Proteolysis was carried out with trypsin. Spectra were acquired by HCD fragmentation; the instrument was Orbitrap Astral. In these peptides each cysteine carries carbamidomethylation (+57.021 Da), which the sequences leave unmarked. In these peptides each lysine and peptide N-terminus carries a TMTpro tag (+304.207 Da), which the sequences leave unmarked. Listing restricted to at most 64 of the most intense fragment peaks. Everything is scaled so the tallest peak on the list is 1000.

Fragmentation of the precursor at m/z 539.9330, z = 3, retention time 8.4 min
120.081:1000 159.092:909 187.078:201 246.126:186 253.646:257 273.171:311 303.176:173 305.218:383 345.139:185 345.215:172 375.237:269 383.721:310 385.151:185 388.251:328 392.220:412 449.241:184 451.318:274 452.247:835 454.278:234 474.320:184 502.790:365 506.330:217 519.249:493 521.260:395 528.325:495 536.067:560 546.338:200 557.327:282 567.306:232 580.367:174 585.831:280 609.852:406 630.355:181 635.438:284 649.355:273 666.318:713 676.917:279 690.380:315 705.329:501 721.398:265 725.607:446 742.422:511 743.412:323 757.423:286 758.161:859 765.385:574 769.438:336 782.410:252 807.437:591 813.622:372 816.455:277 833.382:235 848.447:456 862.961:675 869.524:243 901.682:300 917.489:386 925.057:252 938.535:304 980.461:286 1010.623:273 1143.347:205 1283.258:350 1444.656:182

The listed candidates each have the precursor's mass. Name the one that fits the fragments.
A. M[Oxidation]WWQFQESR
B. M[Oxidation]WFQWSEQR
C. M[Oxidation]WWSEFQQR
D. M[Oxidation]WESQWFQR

Best fit: B
Matched b and y fragment ions: 4 for A, 6 for B, 3 for C and 3 for D.

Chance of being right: 99%
Annotated peaks: {"120.08": "imm(F)", "159.09": "imm(W)", "303.18": "y2", "452.25": "b1", "519.25": "y4", "705.33": "y5", "721.40": "b3-CH4SO", "833.38": "y6", "980.46": "y7"}